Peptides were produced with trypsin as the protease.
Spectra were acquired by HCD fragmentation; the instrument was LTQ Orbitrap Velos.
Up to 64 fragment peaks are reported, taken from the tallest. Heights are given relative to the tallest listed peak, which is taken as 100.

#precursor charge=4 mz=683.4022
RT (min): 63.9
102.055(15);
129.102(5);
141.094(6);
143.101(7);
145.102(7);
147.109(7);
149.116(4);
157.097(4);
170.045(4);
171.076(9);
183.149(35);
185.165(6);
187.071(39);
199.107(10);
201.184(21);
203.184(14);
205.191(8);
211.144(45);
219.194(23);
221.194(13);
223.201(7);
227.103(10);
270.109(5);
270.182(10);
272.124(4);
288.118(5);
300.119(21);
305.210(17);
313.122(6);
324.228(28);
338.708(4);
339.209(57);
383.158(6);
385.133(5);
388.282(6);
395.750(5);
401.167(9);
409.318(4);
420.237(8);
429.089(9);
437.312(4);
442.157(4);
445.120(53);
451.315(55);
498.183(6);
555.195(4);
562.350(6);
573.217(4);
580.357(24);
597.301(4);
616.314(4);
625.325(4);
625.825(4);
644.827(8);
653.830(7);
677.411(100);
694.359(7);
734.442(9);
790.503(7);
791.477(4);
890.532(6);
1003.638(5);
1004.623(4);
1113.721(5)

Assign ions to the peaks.
451.315 = y1 +K(itraq8) | 580.357 = y2 +E | 677.411 = y3 +P | 339.209 = y3^2 | 790.503 = y4 +L | 395.750 = y4^2 | 1113.721 = y7 +PIL | 171.076 = b2 +(ac)-AG | 300.119 = b3 +E | 401.167 = b4 +T | 573.217 = b6 +DG | 625.325 = b9^2 +PFK(itraq8) | 653.830 = b10^2 +G | 562.350 = y2-H2O | 383.158 = b4-H2O | 498.183 = b5-H2O | 555.195 = b6-H2O | 616.314 = b9-H2O^2 | 644.827 = b10-H2O^2 | 694.359 = b11-H2O^2 | 272.124 = a3 | 129.102 = int(GV-CO) | 157.097 = int(GV) | 183.149 = int(PI-CO) | 187.071 = int(GE) | 199.107 = int(PE-CO) | 211.144 = int(PI) | 227.103 = int(PE) | 270.109 = int(DGP) | 270.182 = int(GVL) | 288.118 = int(GET) | 324.228 = int(PIL) | 437.312 = int(PILL) | 734.442 = int(GPFK(itraq8)) | 102.055 = imm. E | 305.210 = tag ion | 625.825 = b9^2 isotope

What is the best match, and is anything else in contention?
  (ac)-AGETDGPFK(itraq8)GVLVPILLPEK(itraq8) [firm, 99%]

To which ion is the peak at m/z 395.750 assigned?
m/z 395.750: y4^2, the last 4 residues (LPEK), charge 2+.

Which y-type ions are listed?
y1, y2, y3, y4 and y7.

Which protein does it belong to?
Mannose-P-dolichol utilization defect 1 protein (Mpdu1, A6HFS6, Rattus norvegicus), residues 2 to 21.